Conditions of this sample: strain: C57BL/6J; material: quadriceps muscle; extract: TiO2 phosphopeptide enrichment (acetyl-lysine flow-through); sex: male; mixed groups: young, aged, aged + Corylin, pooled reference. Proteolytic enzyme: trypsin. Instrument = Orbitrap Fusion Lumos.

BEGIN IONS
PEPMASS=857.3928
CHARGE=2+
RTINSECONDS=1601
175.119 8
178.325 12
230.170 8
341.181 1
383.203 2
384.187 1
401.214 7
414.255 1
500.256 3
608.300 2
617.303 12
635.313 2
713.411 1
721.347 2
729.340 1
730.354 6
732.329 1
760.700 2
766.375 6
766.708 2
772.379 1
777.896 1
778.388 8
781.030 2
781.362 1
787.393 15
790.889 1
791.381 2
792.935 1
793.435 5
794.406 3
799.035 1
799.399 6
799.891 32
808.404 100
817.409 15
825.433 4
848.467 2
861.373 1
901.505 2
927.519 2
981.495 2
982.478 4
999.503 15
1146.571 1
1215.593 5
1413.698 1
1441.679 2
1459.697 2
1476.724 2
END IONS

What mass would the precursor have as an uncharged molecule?
First m/z − 1.00728, then × 2: 1712.771 Da.

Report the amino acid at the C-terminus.
Arginine [R].

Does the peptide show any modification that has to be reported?
Yes, namely a TMT 6/10/11-plex tag on the N-terminus and phosphorylation on S9.

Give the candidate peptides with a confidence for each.
[+229.1629]-PSANREDFS[+79.9663]PER
Probability: 0.99
Alternative assignments: none

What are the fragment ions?
175.12: y1 | 230.17: tag ion | 383.20: y3-H2O | 384.19: y3-NH3 | 401.21: y3 | 414.26: b2 | 500.26: b7++ | 608.30: b9-H3PO4++ | 617.30: y5-H3PO4 | 721.35: b11-H3PO4++ | 732.33: y6-H3PO4 | 808.40: prec-H3PO4++ | 861.37: y7-H3PO4 | 981.50: b7-H2O | 982.48: b7-NH3 | 999.50: b7 | 1146.57: b8 | 1215.59: b9-H3PO4 | 1441.68: b11-H3PO4

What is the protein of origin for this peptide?
E3 ubiquitin-protein ligase RBBP6 (Rbbp6, P97868), residues 854 to 865.

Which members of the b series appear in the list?
b2, b7 and b8.

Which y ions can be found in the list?
y1 and y3.